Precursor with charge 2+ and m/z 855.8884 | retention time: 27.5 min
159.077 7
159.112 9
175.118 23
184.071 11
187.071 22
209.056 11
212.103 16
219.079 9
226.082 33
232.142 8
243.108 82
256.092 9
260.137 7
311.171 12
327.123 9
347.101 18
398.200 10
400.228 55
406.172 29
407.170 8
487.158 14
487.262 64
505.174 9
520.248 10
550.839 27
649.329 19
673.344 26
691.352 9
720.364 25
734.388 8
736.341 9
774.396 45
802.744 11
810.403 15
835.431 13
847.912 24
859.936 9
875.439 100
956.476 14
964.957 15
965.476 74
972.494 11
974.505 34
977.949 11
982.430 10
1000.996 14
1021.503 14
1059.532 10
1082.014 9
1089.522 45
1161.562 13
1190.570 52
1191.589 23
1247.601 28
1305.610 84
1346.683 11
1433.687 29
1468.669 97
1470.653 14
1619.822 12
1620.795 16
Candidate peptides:
* NQYDTDVTTWSPAGR | firm
Elemental formula: C73H107N21O27 | Calculated monoisotopic mass: 1709.7645 Da | Explained intensity: 54% | Cleavages seen: 12 of 14 | Measured neutral mass: 1709.762 Da | Order not shown by the fragments: N1-Q2, P12-A13
Matched peaks: 175.118 (y1), 232.142 (y2), 400.228 (y4), 487.262 (y5), 673.344 (y6), 774.396 (y7), 875.439 (y8), 974.505 (y9), 1089.522 (y10), 1190.570 (y11), 1305.610 (y12), 1468.669 (y13), 243.108 (b2), 406.172 (b3), 956.476 (y9-H2O), 226.082 (b2-NH3)

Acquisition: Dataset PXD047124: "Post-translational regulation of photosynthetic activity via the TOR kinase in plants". Species sampled: Nicotiana benthamiana. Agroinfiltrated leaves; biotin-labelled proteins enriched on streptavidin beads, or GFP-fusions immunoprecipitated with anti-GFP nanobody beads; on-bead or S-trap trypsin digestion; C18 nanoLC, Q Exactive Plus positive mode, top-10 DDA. The sample: material: leaf. Proteins were subjected to digestion with trypsin. Fragmented by HCD.